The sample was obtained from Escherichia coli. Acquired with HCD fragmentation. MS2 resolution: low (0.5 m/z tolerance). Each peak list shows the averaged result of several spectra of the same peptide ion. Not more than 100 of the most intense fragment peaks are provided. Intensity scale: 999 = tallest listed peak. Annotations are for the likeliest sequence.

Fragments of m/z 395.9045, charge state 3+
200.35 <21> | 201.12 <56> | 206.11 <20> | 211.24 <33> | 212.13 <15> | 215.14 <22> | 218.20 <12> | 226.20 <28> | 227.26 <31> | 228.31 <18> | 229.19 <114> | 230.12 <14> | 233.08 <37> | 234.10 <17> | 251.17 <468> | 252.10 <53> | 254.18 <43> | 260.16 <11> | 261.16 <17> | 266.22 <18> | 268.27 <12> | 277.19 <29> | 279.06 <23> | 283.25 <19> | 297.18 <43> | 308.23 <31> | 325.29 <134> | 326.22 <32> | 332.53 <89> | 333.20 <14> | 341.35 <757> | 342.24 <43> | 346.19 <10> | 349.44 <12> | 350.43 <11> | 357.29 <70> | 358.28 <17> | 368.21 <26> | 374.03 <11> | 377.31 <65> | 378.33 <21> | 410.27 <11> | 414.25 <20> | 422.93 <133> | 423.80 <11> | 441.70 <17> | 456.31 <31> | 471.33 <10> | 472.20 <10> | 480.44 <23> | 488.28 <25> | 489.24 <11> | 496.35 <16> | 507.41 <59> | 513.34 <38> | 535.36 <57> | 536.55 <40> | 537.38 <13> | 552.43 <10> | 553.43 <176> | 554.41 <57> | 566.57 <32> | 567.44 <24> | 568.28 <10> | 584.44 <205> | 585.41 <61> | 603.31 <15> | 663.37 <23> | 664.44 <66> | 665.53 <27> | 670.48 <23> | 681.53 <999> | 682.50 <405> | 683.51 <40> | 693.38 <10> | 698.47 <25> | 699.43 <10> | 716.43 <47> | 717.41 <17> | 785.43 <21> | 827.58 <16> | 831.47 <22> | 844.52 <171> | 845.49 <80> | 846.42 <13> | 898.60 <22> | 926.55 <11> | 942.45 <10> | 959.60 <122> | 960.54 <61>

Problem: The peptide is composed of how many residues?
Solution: 10 residues in total.

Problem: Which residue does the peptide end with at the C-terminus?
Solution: Lysine (K)

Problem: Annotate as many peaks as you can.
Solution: [(227.26, "b2"), (341.35, "y6++"), (357.29, "y3"), (358.28, "y3 M+1"), (422.93, "y7++"), (480.44, "y8++"), (513.34, "y4"), (584.44, "y5"), (585.41, "y5 M+1"), (681.53, "y6"), (682.50, "y6 M+1"), (844.52, "y7"), (845.49, "y7 M+1"), (959.60, "y8"), (960.54, "y8 M+1")]

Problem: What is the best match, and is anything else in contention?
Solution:
1. ILDYPARPLK | 99%

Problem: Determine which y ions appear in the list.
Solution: y3, y4, y5, y6, y7 and y8.